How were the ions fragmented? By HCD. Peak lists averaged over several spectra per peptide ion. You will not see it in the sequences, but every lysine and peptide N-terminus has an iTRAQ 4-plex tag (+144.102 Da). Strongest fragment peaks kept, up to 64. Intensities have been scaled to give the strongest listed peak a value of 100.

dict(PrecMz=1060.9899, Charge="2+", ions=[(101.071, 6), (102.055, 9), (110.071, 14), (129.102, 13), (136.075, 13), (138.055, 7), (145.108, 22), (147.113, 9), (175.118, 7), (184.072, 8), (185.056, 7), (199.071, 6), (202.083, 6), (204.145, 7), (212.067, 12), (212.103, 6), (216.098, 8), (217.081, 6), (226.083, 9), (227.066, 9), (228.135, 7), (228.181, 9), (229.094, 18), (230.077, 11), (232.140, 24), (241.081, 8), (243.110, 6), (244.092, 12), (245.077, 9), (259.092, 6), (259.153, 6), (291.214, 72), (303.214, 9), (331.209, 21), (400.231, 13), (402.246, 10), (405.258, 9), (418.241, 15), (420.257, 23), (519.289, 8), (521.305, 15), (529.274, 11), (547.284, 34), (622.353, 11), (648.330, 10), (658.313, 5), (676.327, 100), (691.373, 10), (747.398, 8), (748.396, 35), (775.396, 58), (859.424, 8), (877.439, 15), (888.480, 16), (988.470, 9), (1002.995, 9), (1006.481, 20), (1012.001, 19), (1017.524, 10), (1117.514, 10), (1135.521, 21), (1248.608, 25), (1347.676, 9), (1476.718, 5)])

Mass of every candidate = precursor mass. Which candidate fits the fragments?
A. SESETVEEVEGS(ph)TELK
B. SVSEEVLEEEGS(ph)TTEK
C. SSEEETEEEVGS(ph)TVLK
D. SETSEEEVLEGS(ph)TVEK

Pick B, SVSEEVLEEEGS(ph)TTEK. A count of matched b and y ions gives 2 for A, 12 for B, 2 for C and 3 for D.

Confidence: fairly high, 95%
Ions assigned: 291.214 [y1], 420.257 [y2], 521.305 [y3], 622.353 [y4], 232.140 [b1], 331.209 [b2], 418.241 [b3], 547.284 [b4], 676.327 [b5], 775.396 [b6], 888.480 [b7], 1017.524 [b8], 402.246 [y2-18], 691.373 [y5-98], 748.396 [y6-98], 877.439 [y7-98], 1006.481 [y8-98], 1135.521 [y9-98], 1248.608 [y10-98], 1347.676 [y11-98], 1476.718 [y12-98], 400.231 [b3-18], 529.274 [b4-18], 658.313 [b5-18], 204.145 [a1], 303.214 [a2], 519.289 [a4], 648.330 [a5], 747.398 [a6], 1012.001 [p-98(2+)], 199.071 [int SE-18], 217.081 [int SE], 241.081 [int EE-18], 259.092 [int EE], 102.055 [immonium E], 145.108 [cleaved tag]